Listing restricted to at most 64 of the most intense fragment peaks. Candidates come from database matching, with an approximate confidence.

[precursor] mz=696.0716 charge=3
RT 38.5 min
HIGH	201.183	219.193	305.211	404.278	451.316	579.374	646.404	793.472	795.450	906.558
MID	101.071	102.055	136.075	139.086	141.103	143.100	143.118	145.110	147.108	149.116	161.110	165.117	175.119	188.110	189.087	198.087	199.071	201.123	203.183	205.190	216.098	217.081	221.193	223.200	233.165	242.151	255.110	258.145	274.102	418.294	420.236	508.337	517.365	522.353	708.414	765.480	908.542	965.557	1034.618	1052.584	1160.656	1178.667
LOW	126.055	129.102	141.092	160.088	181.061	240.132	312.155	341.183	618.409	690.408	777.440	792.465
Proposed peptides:
1. [iTRAQ8plex]-VLEFIQSGISEGAK[iTRAQ8plex] - 99%
Modifications: an iTRAQ 8-plex tag on the N-terminus and an iTRAQ 8-plex tag on K14 | Formula: C80[13C]14H156N22[15N]2O28 | Mass error: -0.1 ppm | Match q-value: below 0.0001 | Residues whose order the peaks leave open: none
What each peak is: b4 at 793.472; y1 at 451.316; y3 at 579.374; b3 at 646.404; y5 at 795.450; b5 at 906.558; b1 at 404.278; whole tag at 305.211; y2 at 522.353; b8 at 1178.667; b2 at 517.365; b6 at 1034.618; int QS-H2O at 198.087; y4 at 708.414; imm Q at 101.071; int SE at 217.081; int IQ at 242.151; int SE-CO at 189.087; b8-H2O at 1160.656; int SEG at 274.102; a4 at 765.480; imm E at 102.055; int QS at 216.098; int IS at 201.123; y7 at 965.557; int SE-H2O at 199.071; y6 at 908.542; y8 at 1052.584; int SGI at 258.145; y4-H2O at 690.408; y5-H2O at 777.440; a3 at 618.409; int SGI-H2O at 240.132

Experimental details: The biological source of the sample is Acanthochromis polyacanthus. Conditions of this sample: material: whole brain; time: juvenile, 5 weeks old; extract: protein, tryptic peptides, SCX fractionated; mixed channels: control and elevated CO2 (short-term, long-term, inter-generational) for sensitive and tolerant parental phenotypes. For digestion, trypsin was used. The measurements were made on Q Exactive HF.